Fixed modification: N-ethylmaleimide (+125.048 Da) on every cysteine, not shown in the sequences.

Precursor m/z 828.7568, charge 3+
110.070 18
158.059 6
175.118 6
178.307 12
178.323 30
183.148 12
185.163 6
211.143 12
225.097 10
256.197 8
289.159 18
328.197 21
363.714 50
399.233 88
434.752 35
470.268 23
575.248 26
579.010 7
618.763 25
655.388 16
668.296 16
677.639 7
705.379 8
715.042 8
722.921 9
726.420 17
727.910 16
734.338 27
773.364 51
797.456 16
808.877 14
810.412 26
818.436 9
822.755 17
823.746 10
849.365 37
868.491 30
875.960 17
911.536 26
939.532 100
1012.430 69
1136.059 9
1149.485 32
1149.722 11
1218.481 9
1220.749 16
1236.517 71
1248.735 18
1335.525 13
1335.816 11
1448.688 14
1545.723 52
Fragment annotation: 175.118: y1 +R | 289.159: y2 +N | 734.338: y6 | 849.365: y7 +D | 1012.430: y8 +Y | 1149.485: y9 +H | 575.248: y9(2+) | 1236.517: y10 +S | 618.763: y10(2+) | 668.296: y11(2+) +V | 1545.723: y13 +PL | 773.364: y13(2+) | 808.877: y14(2+) +A | 655.388: b7 | 328.197: b7(2+) | 726.420: b8 +A | 363.714: b8(2+) | 797.456: b9 +A | 399.233: b9(2+) | 868.491: b10 +A | 434.752: b10(2+) | 939.532: b11 +A | 470.268: b11(2+) | 1248.735: b14 +PLV | 875.960: b18(2+) | 727.910: b16-H2O(2+) | 911.536: a11 | 1220.749: a14 | 822.755: precursor-H2O(3+) | 183.148: internal PL-CO | 211.143: internal PL | 225.097: internal SH | 110.070: imm. H
Match: RAATLAAAAAAPLVSHYDSTQENR, high
Modified residues: none; Theoretical neutral mass: 2483.2517 Da; Error: -1.3 ppm; Explained intensity: 83%; Cleavages seen: 13 of 23; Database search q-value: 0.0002; Neutral mass: 2483.249 Da; Order taken from the database: R1-A7, P12-L13, S19-E22

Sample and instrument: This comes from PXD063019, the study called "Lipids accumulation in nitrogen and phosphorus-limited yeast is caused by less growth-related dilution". The study's record names Yarrowia lipolytica and Rhodotorula toruloides. Conditions of this sample: strain: IFO0880; material: cells; method: label-free data-dependent acquisition, Orbitrap Fusion Lumos. The protein sample was treated with trypsin for digestion. The fragmentation method was HCD.